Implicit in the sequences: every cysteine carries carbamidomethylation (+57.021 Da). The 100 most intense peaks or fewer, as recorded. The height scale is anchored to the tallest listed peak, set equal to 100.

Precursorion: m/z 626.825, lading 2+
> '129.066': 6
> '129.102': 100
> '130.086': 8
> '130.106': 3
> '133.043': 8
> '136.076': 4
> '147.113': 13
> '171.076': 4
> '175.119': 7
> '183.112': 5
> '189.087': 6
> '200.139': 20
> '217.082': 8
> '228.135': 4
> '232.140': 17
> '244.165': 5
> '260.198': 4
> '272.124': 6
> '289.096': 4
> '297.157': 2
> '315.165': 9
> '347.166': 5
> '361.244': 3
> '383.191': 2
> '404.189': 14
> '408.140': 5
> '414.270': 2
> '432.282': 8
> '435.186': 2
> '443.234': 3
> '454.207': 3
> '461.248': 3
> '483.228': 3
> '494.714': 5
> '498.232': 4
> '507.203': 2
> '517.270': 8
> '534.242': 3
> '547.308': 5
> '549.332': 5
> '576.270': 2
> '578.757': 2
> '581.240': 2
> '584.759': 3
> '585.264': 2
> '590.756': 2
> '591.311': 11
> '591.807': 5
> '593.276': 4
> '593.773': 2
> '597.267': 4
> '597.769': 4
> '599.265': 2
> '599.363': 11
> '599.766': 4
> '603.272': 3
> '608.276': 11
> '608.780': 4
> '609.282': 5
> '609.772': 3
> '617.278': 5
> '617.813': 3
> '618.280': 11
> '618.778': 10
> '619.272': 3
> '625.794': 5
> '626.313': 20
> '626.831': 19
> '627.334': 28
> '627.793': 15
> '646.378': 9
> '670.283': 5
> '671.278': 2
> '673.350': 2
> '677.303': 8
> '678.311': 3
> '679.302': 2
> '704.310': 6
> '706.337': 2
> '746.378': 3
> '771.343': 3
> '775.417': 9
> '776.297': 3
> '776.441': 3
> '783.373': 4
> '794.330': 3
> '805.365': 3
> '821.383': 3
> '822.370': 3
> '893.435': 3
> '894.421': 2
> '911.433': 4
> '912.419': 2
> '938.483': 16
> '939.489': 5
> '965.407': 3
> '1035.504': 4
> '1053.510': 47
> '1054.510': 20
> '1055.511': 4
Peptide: AKDYEVDATIK, near certain, 99%
Modifications: none
Molecular formula: C55H89N13O20
Matched intensity: 45%
Bond coverage: 10 of 10
Precursor neutral mass: 1251.635 Da
Stretches of unproven order: none
Matched peaks: y1-H2O = 129.10; y1-NH3 = 130.09; y1-H2O isotope = 130.11; Imm-Y = 136.08; y1 = 147.11; b2-NH3 = 183.11; b2 = 200.14; y2 = 260.20; b3-H2O = 297.16; b3 = 315.17; y3 = 361.24; DYE internal = 408.14; y4-H2O = 414.27; y4 = 432.28; y5 = 547.31; y10++ = 591.31; y10++ isotope = 591.81; precursor-H2O++ = 617.81; y6 = 646.38; b6 = 706.34; y7 = 775.42; y8 = 938.48; y8 isotope = 939.49; y9-H2O = 1035.50; y9 = 1053.51; y9 isotope = 1054.51; y9 2nd isotope = 1055.51

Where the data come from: The sample analysed here came from Dicentrarchus labrax. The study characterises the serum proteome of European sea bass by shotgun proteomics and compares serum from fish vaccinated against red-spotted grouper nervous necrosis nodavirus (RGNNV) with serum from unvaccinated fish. Sample details: material: blood serum. Digestion: trypsin. Recorded on Orbitrap Exploris 480.